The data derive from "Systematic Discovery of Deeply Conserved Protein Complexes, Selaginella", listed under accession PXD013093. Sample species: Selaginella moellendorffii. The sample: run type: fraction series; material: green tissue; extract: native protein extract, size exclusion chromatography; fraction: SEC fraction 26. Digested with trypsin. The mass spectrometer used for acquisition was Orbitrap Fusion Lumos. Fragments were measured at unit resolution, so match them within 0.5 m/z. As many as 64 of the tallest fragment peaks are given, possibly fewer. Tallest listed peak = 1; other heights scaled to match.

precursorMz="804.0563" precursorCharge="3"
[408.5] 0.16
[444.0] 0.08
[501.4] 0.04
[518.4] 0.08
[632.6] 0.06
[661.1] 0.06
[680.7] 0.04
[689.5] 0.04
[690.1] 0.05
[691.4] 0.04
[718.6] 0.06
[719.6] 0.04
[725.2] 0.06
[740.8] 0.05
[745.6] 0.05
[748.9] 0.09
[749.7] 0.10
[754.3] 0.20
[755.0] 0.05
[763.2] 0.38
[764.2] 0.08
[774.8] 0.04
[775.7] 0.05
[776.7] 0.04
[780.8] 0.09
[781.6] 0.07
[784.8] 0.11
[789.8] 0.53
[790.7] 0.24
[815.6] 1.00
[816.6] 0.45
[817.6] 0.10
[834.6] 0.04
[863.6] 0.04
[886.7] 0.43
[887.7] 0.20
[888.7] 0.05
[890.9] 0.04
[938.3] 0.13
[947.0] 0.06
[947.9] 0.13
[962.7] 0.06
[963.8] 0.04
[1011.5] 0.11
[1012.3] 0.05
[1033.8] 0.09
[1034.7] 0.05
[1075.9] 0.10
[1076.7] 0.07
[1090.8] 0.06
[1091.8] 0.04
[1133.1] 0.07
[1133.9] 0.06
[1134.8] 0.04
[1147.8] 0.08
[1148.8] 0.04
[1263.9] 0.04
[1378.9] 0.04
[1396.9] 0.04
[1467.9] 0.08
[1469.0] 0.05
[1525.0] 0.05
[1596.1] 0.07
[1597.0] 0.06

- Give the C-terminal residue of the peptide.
  That is lysine (K).

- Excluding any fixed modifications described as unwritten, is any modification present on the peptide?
  No modifications to list.

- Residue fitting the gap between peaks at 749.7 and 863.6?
  The match is asparagine (N): gap 113.9, residue mass 114.0.

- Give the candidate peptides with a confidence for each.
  {"KYGLDATNVGDEGGFAPSIQENK": "high, 99%"}

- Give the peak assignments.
  815.6 [y7] | 789.8 [b16-H2O 2+] | 816.6 [y7 isotope] | 886.7 [y8] | 763.2 [b15 2+] | 754.3 [b15-H2O 2+] | 887.7 [y8 isotope] | 408.5 [y7 2+] | 938.3 [b19-H2O 2+] | 1011.5 [b20 2+] | 1075.9 [b21 2+] | 749.7 [b7] | 1033.8 [y9] | 518.4 [y4] | 1147.8 [y11] | 444.0 [y8 2+] | 1596.1 [b16] | 661.1 [b13 2+] | 718.6 [y6] | 1597.0 [b16 isotope] | 632.6 [b12 2+] | 1090.8 [y10] | 725.2 [y14 2+] | 962.7 [b9] | 1525.0 [b15] | 1034.7 [y9 isotope] | 774.8 [y15 2+] | 689.5 [b14 2+] | 1091.8 [y10 isotope] | 890.9 [b18 2+] | 1263.9 [b12] | 963.8 [b9 isotope] | 863.6 [b8] | 1148.8 [y11 isotope]

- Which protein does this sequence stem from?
  phosphopyruvate hydratase (SELMODRAFT_120189, D8SMH9), residues 205 to 227 (other genes whose proteins hold it: 1).

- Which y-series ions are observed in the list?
  y4, y6, y7, y8, y9, y10, y11, y14 and y15.

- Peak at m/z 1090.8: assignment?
  At m/z 1090.8: y10, corresponding to the last 10 residues (GFAPSIQENK), charge 1+.

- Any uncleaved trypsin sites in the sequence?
  After K1; 1 in total.